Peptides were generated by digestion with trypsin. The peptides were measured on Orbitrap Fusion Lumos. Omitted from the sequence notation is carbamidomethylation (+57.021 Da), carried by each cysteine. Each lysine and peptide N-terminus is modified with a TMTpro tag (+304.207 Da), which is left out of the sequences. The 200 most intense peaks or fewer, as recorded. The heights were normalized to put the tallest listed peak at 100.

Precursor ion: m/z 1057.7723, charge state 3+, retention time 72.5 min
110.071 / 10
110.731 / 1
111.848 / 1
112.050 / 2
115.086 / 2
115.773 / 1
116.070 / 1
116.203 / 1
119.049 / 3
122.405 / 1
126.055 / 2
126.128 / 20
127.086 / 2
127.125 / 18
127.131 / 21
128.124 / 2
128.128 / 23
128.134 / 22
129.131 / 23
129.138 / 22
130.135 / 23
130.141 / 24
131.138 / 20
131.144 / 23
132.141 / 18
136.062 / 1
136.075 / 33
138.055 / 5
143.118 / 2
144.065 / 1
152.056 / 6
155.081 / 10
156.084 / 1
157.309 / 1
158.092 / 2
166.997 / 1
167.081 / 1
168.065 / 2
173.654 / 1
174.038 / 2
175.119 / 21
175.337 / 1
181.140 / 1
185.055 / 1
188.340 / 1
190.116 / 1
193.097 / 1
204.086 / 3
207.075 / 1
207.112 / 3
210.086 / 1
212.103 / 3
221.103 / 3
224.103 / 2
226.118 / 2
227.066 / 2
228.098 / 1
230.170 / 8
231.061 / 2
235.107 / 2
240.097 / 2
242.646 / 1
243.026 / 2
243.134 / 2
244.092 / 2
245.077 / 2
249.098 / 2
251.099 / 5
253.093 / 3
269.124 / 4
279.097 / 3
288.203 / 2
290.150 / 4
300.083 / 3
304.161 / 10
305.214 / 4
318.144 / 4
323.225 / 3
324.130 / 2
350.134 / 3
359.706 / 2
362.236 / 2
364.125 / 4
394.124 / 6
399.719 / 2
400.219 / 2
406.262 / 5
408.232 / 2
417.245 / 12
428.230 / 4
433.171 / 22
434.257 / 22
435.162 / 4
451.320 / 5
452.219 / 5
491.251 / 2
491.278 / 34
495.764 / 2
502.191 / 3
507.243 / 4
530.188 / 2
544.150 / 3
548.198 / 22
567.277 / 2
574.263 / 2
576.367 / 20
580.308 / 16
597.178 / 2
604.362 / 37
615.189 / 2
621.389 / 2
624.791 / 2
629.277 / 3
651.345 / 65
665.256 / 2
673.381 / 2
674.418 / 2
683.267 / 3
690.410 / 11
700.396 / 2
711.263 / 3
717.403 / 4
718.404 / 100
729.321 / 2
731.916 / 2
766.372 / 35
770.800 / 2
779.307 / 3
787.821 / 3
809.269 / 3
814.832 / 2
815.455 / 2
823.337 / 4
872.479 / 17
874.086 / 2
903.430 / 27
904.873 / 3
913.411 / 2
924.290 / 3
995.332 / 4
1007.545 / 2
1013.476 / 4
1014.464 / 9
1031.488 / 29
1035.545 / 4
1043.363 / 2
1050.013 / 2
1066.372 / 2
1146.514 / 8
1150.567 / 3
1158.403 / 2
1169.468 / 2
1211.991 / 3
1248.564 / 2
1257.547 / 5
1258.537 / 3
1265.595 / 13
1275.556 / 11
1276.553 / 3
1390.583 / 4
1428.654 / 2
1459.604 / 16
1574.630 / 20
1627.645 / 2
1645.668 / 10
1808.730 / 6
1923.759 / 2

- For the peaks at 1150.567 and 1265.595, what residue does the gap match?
  They sit 115.028 apart, and that matches aspartate (D) (residue mass 115.027).

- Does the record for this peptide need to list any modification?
  Yes; phosphorylation on S13.

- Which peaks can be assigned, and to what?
  175.119 [y1], 304.161 [y2], 417.245 [y3], 580.308 [y4], 651.345 [y5], 766.372 [y6], 903.430 [y7], 452.219 [y7(2+)], 1031.488 [y8], 1146.514 [y9], 1275.556 [y10], 1390.583 [y11], 434.257 [b1], 491.278 [b2], 604.362 [b3], 718.404 [b4], 815.455 [b5], 872.479 [b6], 1035.545 [b7], 1150.567 [b8], 1265.595 [b9], 1428.654 [b10], 158.092 [y1-17], 400.219 [y3-17], 1013.476 [y8-18], 1014.464 [y8-17], 507.243 [y8-18(2+)], 1257.547 [y10-18], 629.277 [y10-18(2+)], 1459.604 [y12-98], 1574.630 [y13-98], 787.821 [y13-98(2+)], 1645.668 [y14-98], 823.337 [y14-98(2+)], 1808.730 [y15-98], 904.873 [y15-98(2+)], 1923.759 [y16-98], 700.396 [b4-18], 1248.564 [b9-17], 1211.991 [b19-98(2+)], 406.262 [a1], 576.367 [a3], 690.410 [a4], 1007.545 [a7], 127.086 [internal PG-28], 155.081 [internal PG], 207.112 [internal YA-28], 212.103 [internal NP], 227.066 [internal DE-18], 231.061 [internal DD], 235.107 [internal YA], 243.134 [internal LE], 244.092 [internal DQ], 245.077 [internal DE], 253.093 [internal HD], 269.124 [internal NPG], 279.097 [internal YD], 318.144 [internal PGY], 324.130 [internal HDA], 350.134 [internal DYA], 394.124 [internal YDD], 433.171 [internal PGYD], 548.198 [internal PGYDD], 711.263 [internal PGYDDY], 110.071 [imm H], 136.075 [imm Y], 305.214 [cleaved tag], 126.128 [reporter ion], 127.125 [reporter ion], 127.131 [reporter ion], 128.124 [reporter ion], 128.128 [reporter ion], 128.134 [reporter ion], 129.131 [reporter ion], 129.138 [reporter ion], 130.135 [reporter ion], 130.141 [reporter ion], 131.138 [reporter ion], 131.144 [reporter ion], 132.141 [reporter ion], 156.084 [internal PG+i], 1276.553 [y10+i]

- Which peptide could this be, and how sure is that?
  * EGINPGYDDYADS[Phospho]DEDQHDAYLER	almost certain, 99%

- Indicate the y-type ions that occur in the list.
  y1, y2, y3, y4, y5, y6, y7, y8, y9, y10 and y11.

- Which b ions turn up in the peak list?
  b1, b2, b3, b4, b5, b6, b7, b8, b9 and b10.